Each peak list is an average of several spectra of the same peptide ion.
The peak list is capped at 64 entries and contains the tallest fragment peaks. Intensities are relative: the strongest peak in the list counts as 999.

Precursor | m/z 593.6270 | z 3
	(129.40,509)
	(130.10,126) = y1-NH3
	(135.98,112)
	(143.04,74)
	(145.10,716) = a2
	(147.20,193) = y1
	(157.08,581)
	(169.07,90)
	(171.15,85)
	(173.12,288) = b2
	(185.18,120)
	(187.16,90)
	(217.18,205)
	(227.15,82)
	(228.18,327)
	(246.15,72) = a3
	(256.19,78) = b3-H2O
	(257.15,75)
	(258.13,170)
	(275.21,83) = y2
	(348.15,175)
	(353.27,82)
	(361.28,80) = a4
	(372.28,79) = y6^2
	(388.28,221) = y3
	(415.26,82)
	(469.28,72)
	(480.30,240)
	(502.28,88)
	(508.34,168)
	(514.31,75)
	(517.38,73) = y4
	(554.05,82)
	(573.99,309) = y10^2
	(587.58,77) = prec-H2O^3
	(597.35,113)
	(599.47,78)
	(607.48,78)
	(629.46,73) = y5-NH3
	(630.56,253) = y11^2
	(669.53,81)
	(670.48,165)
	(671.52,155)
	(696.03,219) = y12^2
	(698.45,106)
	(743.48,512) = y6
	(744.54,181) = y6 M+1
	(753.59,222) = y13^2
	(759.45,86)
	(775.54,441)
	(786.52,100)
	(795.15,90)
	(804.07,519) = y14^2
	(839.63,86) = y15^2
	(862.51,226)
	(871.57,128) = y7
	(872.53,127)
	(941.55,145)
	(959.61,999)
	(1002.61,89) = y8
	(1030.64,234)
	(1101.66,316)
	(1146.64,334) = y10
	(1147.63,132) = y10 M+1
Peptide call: TATDMIGSMKPEELQK [99%]
Theoretical neutral mass: 1777.8590 Da; Explained intensity: 42%; Order not fixed by the main ion series: G7-S8, P11-E12

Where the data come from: The sample originates from Zea mays. The data were collected using HCD fragmentation. Expect fragment mass errors of up to 0.5 m/z.